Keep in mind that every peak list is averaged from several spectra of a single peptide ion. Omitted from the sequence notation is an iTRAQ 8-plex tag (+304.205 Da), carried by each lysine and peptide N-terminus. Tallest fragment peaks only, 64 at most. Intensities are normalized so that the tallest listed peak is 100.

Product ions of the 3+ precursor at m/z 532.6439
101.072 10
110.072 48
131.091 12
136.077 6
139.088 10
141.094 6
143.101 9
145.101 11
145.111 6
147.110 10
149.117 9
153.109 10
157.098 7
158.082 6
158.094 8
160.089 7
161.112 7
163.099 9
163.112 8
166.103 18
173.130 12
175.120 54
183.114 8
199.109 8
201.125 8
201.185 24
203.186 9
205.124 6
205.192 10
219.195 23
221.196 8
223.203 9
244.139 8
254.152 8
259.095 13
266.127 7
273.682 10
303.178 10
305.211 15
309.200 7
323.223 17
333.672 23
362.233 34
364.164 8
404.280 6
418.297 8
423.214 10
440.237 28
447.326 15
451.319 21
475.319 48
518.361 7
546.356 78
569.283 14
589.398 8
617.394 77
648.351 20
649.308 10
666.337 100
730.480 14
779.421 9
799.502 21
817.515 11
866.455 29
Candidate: GLAALSLPEHQR [0.99]
Modifications: only the fixed ones
Molecular formula: C63[13C]7H118N21[15N]O20
Calculated mass: 1594.9098 Da
Matched intensity: 66%
Taxon: Escherichia coli
Order taken from the database: none
Peak annotations:
666.337 y5
546.356 b3
617.394 b4
175.120 y1
110.072 imm. H
475.319 b2
362.233 b1
866.455 y7
440.237 y3
333.672 y5^2
799.502 b6-18
447.326 a2
305.211 cleaved tag
730.480 b5
569.283 y4
173.130 int LS-28
817.515 b6
649.308 y5-17
303.178 y2
423.214 y3-17
101.072 imm. Q
779.421 y6
183.114 int LS-18
589.398 a4
158.094 y1-17
201.125 int LS
364.164 int PEH
518.361 a3
266.127 int HQ

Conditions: organism=Escherichia coli. Peptide fragmentation: HCD.